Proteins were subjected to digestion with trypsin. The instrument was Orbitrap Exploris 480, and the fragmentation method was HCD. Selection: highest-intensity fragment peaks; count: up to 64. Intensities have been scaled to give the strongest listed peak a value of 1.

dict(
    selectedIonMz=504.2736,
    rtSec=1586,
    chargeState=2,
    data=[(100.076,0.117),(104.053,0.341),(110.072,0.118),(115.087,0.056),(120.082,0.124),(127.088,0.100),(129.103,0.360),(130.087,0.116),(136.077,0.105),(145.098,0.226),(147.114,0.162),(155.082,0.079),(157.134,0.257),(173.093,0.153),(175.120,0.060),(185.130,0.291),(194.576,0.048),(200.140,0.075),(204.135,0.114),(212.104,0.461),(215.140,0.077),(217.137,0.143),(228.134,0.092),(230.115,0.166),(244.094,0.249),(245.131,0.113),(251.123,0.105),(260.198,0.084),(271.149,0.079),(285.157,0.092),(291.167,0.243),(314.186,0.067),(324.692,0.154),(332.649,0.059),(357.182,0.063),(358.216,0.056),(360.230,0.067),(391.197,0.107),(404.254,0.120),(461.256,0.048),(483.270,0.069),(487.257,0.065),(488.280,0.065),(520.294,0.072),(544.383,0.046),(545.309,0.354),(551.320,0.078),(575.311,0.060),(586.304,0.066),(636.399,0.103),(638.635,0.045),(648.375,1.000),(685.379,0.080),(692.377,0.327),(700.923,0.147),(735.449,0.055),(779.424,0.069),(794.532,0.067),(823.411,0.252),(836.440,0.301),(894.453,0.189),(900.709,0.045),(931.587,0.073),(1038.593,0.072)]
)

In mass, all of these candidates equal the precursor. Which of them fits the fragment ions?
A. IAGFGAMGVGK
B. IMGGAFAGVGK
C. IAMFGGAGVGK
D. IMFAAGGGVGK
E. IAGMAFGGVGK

C: IAMFGGAGVGK.

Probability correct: 99%
Interpreted peaks:
imm M 104.05
imm F 120.08
y1-H2O 129.10
y1-NH3 130.09
y1 147.11
a2 157.13
b2 185.13
y2 204.14
int. AGV 228.13
int. GAGV 285.16
y4 360.23
y6 488.28
y7 545.31
y8 692.38
y9 823.41
y10 894.45
Apparently also in the isolation window: ATGMPFISGK [z=2] - b2 173.09, b3 230.12, y3 291.17, y4 404.25, y5 551.32, y6 648.38, y8 836.44